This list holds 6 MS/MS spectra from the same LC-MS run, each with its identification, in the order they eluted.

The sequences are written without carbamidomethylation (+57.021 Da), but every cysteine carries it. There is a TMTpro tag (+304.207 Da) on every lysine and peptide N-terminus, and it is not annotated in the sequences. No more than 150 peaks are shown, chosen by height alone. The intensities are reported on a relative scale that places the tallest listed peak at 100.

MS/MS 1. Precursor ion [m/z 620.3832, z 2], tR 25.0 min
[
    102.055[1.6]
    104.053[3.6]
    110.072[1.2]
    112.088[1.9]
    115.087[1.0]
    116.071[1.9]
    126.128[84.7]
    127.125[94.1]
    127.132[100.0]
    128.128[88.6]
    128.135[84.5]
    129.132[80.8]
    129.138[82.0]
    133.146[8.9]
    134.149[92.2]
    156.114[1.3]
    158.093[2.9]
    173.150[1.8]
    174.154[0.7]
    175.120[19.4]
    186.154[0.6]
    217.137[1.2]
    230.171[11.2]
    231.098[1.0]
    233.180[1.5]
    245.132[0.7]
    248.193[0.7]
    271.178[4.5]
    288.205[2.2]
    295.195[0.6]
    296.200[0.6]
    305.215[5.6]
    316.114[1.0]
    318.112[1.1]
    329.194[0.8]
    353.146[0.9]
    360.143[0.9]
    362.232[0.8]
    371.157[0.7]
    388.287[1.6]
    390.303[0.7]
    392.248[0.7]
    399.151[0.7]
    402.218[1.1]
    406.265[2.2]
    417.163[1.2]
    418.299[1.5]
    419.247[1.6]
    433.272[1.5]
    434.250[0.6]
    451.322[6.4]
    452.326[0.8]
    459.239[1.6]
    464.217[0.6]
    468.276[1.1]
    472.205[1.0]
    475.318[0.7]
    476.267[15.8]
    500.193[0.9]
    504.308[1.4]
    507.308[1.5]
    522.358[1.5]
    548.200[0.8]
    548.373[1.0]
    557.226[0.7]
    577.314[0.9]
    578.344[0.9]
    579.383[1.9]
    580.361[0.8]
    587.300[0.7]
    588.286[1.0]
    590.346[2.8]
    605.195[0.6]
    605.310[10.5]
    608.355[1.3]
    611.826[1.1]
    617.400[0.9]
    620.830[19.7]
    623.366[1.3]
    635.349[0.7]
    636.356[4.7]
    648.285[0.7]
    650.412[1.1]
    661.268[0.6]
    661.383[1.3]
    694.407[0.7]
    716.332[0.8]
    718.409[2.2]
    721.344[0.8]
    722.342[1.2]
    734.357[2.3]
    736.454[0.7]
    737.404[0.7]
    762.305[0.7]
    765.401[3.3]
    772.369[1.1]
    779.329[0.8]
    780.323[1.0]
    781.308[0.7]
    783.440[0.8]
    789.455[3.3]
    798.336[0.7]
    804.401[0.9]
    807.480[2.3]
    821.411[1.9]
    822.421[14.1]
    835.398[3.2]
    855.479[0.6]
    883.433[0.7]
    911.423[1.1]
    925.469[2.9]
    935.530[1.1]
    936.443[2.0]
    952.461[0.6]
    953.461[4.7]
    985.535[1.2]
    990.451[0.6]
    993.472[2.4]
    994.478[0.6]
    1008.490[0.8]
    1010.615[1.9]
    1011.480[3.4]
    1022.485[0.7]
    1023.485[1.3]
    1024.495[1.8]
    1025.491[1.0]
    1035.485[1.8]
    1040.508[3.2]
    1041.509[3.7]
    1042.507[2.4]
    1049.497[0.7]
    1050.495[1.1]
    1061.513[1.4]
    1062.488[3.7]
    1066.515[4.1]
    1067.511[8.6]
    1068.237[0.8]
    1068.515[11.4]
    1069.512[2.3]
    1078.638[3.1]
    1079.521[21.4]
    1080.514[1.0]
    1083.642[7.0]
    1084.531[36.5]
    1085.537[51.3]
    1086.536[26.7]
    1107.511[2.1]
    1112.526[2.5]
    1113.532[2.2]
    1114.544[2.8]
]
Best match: GALDGAK (highly likely, 85%) or something else (less likely, 15%)
Matched intensity: 64% | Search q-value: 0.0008
Fragment assignments:
127.13 → reporter
127.13 → reporter
134.15 → reporter
128.13 → reporter
126.13 → reporter
128.14 → reporter
129.14 → reporter
129.13 → reporter
133.15 → reporter
451.32 → y1
305.22 → whole tag
789.46 → b6
807.48 → y5
718.41 → b5
579.38 → y3
522.36 → y2
433.27 → b2
661.38 → b4
452.33 → y1+i
362.23 → b1
694.41 → y4
Likely also present: TTEEGMIR (2+), giving y1 175.12, y2 288.21, y3 419.25, y4 476.27, b2 507.31, y5 605.31, b3 636.36, b4 765.40, b5 822.42, y7 835.40, b6 953.46

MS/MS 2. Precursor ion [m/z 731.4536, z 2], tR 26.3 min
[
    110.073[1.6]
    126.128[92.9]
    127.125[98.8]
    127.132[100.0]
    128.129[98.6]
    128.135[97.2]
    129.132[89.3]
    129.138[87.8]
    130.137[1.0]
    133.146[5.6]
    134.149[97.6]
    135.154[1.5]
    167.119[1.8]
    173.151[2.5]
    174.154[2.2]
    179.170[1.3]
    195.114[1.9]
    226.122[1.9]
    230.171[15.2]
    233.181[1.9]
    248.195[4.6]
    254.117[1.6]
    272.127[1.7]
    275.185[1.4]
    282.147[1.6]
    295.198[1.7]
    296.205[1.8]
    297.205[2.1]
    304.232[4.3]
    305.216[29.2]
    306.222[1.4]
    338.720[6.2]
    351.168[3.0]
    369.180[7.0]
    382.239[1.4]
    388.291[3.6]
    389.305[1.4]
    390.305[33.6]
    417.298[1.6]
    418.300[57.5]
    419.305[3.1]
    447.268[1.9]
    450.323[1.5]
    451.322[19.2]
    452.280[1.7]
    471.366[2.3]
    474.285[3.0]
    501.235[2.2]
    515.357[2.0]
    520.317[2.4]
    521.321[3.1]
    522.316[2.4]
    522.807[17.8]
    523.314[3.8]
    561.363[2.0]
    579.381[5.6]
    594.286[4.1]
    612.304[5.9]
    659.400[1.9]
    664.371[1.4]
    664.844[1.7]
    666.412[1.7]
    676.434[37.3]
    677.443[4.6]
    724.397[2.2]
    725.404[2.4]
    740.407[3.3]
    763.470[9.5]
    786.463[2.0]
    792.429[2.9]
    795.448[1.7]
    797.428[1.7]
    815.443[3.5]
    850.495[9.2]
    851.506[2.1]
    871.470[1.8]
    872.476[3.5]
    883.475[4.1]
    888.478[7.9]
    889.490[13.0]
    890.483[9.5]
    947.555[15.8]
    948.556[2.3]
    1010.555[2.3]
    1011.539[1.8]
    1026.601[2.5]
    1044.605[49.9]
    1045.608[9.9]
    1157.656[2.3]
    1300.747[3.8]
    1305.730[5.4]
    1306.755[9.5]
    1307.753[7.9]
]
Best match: LPPSSPQK (almost certain, 99%)
Matched intensity: 86% | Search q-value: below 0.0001
Fragment assignments:
127.13 → reporter
127.13 → reporter
128.13 → reporter
134.15 → reporter
128.14 → reporter
126.13 → reporter
129.13 → reporter
129.14 → reporter
418.30 → b1
1044.61 → y7
676.43 → y3
390.31 → a1
305.22 → whole tag
451.32 → y1
522.81 → y7(2+)
947.56 → y6
1045.61 → y7+i
763.47 → y4
850.50 → y5
369.18 → internal PPSS
579.38 → y2
133.15 → reporter
677.44 → y3+i
419.31 → b1+i
474.29 → y6(2+)
1026.60 → y7-18
948.56 → y6+i
851.51 → y5+i
515.36 → b2
786.46 → b5
226.12 → internal PQ
195.11 → internal PP
659.40 → y3-17
167.12 → internal PP-28
272.13 → internal PSS
282.15 → internal PPS
254.12 → internal PSS-18
135.15 → reporter
382.24 → y4(2+)
306.22 → whole tag+i
130.14 → reporter

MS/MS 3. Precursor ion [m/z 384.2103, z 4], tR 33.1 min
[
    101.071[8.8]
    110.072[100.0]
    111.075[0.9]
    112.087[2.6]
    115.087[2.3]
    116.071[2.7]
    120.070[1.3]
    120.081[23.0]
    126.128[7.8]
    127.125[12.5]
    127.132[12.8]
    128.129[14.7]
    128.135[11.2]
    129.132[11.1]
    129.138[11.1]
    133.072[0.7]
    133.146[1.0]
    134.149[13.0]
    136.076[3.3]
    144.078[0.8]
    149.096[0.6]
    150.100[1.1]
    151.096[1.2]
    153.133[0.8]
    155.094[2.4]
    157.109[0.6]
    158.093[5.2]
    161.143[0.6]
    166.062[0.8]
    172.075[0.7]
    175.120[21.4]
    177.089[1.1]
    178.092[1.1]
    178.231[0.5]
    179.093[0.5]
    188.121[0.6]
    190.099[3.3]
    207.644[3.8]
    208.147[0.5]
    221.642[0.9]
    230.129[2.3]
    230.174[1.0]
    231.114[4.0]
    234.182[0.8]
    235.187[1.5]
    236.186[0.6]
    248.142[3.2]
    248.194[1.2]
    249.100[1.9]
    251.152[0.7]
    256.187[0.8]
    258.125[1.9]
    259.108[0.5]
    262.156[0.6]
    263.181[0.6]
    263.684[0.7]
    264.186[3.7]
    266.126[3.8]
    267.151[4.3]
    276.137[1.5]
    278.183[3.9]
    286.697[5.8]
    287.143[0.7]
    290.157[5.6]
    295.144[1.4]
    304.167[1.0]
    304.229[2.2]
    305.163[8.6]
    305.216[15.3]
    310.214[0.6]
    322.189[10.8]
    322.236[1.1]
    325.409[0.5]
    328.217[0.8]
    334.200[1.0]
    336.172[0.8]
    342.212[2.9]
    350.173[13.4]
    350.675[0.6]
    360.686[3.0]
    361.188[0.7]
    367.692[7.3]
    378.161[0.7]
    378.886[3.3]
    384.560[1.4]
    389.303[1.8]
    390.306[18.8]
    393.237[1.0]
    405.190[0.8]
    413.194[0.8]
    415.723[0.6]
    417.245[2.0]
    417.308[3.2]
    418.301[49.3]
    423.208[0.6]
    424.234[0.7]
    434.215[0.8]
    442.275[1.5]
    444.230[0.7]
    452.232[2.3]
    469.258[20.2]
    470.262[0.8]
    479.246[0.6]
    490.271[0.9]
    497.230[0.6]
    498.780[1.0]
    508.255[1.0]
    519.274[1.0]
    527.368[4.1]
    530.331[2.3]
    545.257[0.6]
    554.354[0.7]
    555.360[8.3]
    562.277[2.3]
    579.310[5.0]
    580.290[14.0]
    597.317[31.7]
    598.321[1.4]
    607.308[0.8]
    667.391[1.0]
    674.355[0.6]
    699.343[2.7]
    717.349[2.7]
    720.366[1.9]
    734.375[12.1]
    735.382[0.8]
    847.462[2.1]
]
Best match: HYDFHILER (almost certain, 99%)
Matched intensity: 45% | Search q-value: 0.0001
Fragment assignments:
110.07 → immonium H
120.08 → immonium F
175.12 → y1
305.22 → whole tag
128.13 → reporter
134.15 → reporter
127.13 → reporter
127.13 → reporter
128.14 → reporter
129.14 → reporter
129.13 → reporter
126.13 → reporter
158.09 → y1-17
136.08 → immonium Y
360.69 → b3(2+)
112.09 → immonium R-17
530.33 → y4
417.25 → y3
720.37 → b3
442.28 → b1
667.39 → y5
133.15 → reporter
334.20 → y5(2+)
111.08 → immonium H+i
221.64 → b1(2+)
361.19 → b3(2+)+i
157.11 → y1-18

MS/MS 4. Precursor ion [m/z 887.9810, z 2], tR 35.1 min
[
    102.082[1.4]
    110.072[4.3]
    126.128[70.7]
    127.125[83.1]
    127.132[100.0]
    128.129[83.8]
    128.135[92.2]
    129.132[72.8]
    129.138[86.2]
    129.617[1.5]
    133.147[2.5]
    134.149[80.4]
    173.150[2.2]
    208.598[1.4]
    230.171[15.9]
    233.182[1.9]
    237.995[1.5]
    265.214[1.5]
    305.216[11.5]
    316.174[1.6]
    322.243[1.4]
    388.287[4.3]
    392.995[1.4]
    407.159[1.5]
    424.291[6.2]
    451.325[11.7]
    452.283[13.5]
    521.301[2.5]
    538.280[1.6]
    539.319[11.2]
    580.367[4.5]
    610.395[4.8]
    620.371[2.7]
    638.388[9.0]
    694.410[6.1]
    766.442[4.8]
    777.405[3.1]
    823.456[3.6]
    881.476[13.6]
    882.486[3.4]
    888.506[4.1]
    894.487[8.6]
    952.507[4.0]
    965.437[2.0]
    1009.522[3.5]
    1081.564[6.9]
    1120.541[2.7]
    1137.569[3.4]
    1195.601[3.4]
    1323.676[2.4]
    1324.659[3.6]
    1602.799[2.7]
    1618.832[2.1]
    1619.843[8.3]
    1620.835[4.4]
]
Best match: FSVQDAENEK (almost certain, 99%)
Matched intensity: 92% | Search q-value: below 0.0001
Fragment assignments:
127.13 → reporter
128.14 → reporter
129.14 → reporter
128.13 → reporter
127.13 → reporter
134.15 → reporter
129.13 → reporter
126.13 → reporter
881.48 → b5
452.28 → b1
451.33 → y1
305.22 → whole tag
539.32 → b2
638.39 → b3
894.49 → y5
1081.56 → b7
424.29 → a1
694.41 → y3
766.44 → b4
610.40 → a3
580.37 → y2
952.51 → b6
1324.66 → b9
823.46 → y4
1009.52 → y6
1195.60 → b8
882.49 → b5+i
1137.57 → y7
1120.54 → y7-17
620.37 → b3-18
133.15 → reporter
521.30 → b2-18
1323.68 → y9

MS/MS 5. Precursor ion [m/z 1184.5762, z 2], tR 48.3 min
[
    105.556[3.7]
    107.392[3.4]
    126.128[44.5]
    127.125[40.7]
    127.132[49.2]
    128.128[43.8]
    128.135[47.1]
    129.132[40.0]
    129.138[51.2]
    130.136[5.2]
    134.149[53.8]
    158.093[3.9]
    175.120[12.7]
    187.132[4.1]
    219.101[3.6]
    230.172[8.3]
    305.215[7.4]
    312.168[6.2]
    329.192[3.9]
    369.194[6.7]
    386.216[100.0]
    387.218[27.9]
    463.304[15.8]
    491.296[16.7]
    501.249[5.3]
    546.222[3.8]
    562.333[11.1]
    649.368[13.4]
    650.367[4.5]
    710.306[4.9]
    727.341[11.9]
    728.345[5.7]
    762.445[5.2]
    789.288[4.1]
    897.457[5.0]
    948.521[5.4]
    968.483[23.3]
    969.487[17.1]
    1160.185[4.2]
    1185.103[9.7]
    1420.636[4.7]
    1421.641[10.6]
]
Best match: WASLADSYSDAGLPEDGPGR (almost certain, 99%)
Matched intensity: 93% | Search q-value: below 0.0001
Fragment assignments:
386.22 → y4
134.15 → reporter
129.14 → reporter
127.13 → reporter
128.14 → reporter
126.13 → reporter
128.13 → reporter
127.13 → reporter
129.13 → reporter
387.22 → y4+i
968.48 → y10
969.49 → y10+i
491.30 → b1
463.30 → a1
649.37 → b3
175.12 → y1
727.34 → y7
562.33 → b2
305.22 → whole tag
369.19 → y4-17
312.17 → y3-17
728.35 → y7+i
948.52 → b6
501.25 → y5
762.45 → b4
130.14 → reporter
897.46 → y9
710.31 → y7-17
1420.64 → y14
650.37 → b3+i
158.09 → y1-17
329.19 → y3

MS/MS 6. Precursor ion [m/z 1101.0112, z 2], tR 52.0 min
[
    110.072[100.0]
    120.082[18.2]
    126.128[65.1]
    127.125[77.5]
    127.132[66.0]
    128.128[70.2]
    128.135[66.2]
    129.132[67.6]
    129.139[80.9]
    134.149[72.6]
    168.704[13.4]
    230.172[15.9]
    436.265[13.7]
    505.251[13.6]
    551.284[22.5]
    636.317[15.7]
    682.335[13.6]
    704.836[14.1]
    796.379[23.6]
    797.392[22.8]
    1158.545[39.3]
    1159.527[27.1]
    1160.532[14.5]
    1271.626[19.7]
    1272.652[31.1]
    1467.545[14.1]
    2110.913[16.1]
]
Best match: MDSGTFTNLHWMEVND (highly likely, 90%)
Matched intensity: 79% | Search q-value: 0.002
Fragment assignments:
110.07 → immonium H
129.14 → reporter
127.13 → reporter
134.15 → reporter
128.13 → reporter
129.13 → reporter
128.14 → reporter
127.13 → reporter
126.13 → reporter
1158.55 → b8
796.38 → b5
551.28 → b2
1271.63 → b9
120.08 → immonium F
704.84 → b10(2+)

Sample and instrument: The sample material stems from Mus musculus. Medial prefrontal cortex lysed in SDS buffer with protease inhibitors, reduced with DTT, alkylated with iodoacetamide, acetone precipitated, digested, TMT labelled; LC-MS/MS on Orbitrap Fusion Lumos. Digested with trypsin. Measured on Orbitrap Fusion Lumos.